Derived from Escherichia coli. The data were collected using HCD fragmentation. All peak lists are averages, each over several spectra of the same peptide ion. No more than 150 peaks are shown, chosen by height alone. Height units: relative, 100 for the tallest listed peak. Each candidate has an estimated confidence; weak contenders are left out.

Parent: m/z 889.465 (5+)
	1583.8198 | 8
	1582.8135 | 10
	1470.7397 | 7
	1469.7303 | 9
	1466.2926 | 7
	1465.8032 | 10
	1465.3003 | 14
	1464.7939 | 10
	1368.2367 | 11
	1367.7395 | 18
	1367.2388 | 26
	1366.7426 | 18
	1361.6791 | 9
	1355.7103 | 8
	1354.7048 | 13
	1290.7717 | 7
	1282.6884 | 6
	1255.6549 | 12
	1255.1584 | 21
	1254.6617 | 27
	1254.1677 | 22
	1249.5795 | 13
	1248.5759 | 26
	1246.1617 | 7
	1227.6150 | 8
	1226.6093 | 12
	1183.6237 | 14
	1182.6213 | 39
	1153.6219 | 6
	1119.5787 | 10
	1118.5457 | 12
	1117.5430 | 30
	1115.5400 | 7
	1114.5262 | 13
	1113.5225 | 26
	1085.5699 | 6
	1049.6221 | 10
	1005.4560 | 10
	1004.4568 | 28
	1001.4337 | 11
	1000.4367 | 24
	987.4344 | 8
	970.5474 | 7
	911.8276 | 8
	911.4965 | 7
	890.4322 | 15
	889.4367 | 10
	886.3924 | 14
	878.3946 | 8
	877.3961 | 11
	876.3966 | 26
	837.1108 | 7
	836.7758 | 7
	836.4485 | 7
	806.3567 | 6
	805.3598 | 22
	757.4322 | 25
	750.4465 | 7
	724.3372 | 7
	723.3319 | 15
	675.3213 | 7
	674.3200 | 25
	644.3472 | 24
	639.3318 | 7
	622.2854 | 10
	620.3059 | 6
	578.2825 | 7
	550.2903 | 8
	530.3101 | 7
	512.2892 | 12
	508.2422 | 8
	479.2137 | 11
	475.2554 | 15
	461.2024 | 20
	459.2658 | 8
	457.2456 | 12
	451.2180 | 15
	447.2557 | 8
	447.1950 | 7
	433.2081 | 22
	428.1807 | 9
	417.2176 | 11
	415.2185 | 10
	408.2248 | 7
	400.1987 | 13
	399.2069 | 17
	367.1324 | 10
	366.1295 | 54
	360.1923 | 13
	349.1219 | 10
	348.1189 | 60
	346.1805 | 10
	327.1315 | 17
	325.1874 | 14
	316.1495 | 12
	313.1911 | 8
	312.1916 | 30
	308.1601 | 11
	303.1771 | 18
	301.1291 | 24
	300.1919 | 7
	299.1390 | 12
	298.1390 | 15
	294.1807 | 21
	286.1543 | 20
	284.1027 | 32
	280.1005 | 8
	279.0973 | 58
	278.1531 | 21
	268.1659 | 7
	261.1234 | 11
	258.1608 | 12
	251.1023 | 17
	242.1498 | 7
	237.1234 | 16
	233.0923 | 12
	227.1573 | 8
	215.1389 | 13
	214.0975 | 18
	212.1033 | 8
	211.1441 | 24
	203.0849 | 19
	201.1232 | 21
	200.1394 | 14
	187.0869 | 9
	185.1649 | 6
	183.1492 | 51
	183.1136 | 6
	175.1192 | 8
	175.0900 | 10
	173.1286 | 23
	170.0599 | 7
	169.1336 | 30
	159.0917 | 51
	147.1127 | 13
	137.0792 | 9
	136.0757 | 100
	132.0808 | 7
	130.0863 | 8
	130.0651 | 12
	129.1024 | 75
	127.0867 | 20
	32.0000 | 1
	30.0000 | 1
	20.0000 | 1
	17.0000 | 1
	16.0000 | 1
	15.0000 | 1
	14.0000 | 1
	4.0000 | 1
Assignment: YDSIVWNPITYYPVPKPSTQVGQKVLDKILNYTNTEMK - secure
PTMs: none; Monoisotopic mass: 4442.2872 Da; Cleavages seen: 20 of 37; Organism: Escherichia coli
Annotation:
147.1127,y1
278.1531,y2
508.2422,y4
622.2854,y5
723.3319,y6
886.3924,y7
1000.4367,y8
1113.5225,y9
1226.6093,y10
1354.7048,y11
1469.7303,y12
1582.8135,y13
1254.1677,y22^2
836.4485,y22^3
1366.7426,y24^2
911.4965,y24^3
1464.7939,y26^2
1085.5699,y28^3
279.0973,b2
366.1295,b3
479.2137,b4
578.2825,b5
129.1024,y1-18
130.0863,y1-17
261.1234,y2-17
348.1189,b3-18
461.2024,b4-18
251.1023,a2
451.2180,a4
550.2903,a5
294.1807,int(PVP)
298.1390,int(DSI-18)
300.1919,int(SIV)
312.1916,int(PIT)
313.1911,int(KPS)
316.1495,int(DSI)
325.1874,int(NPI)
360.1923,int(YPV)
400.1987,int(VWN)
415.2185,int(DSIV)
428.1807,int(TYY)
457.2456,int(YPVP)
475.2554,int(PITY)
136.0757,imm(Y)
159.0917,imm(W)
137.0792,imm(Y)+i
280.1005,b2+i
349.1219,b3-18+i
367.1324,b3+i
724.3372,y6+i
836.7758,y22^3+i
837.1108,y22^3+2i
911.8276,y24^3+i
1001.4337,y8+i
1114.5262,y9+i
1115.5400,y9+2i
1227.6150,y10+i
1254.6617,y22^2+i
1255.1584,y22^2+2i
1255.6549,y22^2+3i
1355.7103,y11+i
1367.2388,y24^2+i
1367.7395,y24^2+2i
1368.2367,y24^2+3i
1465.3003,y26^2+i
1465.8032,y26^2+2i
1466.2926,y26^2+3i
1470.7397,y12+i
1583.8198,y13+i